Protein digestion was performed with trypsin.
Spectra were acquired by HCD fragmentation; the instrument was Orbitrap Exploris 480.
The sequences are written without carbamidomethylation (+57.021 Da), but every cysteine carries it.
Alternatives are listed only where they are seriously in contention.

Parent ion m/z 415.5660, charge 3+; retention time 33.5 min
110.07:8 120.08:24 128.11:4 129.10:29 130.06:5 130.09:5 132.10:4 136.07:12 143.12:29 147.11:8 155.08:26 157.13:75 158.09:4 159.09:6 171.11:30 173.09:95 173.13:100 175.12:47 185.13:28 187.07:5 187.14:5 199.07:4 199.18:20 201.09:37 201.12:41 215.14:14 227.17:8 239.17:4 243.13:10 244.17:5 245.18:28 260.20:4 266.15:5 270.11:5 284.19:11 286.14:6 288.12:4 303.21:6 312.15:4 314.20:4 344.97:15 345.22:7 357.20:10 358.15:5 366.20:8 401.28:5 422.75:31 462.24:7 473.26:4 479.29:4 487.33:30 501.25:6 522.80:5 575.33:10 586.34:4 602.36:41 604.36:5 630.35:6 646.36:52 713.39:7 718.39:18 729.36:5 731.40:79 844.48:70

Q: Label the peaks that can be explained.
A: y1 +R (175.12), y2 +K (303.21), y4 +AL (487.33), y4(2+) (244.17), y5 +D (602.36), y6 +E (731.40), y6(2+) (366.20), y7 +I (844.48), y7(2+) (422.75), y8(2+) +I (479.29), y9(2+) +S (522.80), b2 +AE (201.09), b3 +S (288.12), y1-17 (158.09), y6-18 (713.39), y6-18(2+) (357.20), b3-18 (270.11), a2 (173.09), int(AL-28) (157.13), int(SI-28) (173.13), int(AL) (185.13), int(DA) (187.07), int(II-28) (199.18), int(SI) (201.12), int(IE-28) (215.14), int(II) (227.17), int(IE) (243.13), int(SII) (314.20)

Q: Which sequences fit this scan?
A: AESIIEDALKR
Conf.: very strong, 99%

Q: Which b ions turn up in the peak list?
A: b2 and b3.

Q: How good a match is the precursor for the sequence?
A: Theory gives m/z 415.5663; the error is then -0.8 ppm.